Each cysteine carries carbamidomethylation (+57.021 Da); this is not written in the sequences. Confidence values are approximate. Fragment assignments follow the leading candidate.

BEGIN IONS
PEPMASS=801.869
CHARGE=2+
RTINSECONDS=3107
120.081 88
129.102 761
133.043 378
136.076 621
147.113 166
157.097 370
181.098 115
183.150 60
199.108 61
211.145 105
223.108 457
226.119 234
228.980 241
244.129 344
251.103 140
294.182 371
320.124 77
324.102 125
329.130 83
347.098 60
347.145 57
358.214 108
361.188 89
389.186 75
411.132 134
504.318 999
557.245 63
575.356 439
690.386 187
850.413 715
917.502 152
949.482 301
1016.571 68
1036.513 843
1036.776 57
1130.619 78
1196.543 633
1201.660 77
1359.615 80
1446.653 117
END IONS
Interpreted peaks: immonium F 120.081, a2+ 129.102, immonium C(cam) 133.043, immonium Y 136.076, y1+ 147.113, b2+ 157.097, int PL-CO 183.150, int PL 211.145, int SY-CO 223.108, b3-H2O+ 226.119, b3+ 244.129, int SY 251.103, y2+ 294.182, int YC 324.102, int PLF 358.214, b4-H2O+ 389.186, int SYC 411.132, y4+ 504.318, y5+ 575.356, y6+ 690.386, y7+ 850.413, y8+ 949.482, y9+ 1036.513, y10+ 1196.543, y11+ 1359.615, y12+ 1446.653
Putative peptide: GVSYCSVCDAPLFK - almost certain, 99%
Mods: only the fixed ones
Molecular formula: C70H107N17O22S2
Theoretical neutral mass: 1601.7218 Da
Share of listed intensity explained: 87%
Cleavages seen: 11 of 13
Stretches of unproven order: G1-V2, P11-L12

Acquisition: Experimental condition: organism: Metallosphaera javensis; material: whole cells; treatment: none (host monoculture). Cleaved with trypsin. Instrument: Orbitrap Exploris 480 (fragmentation by HCD).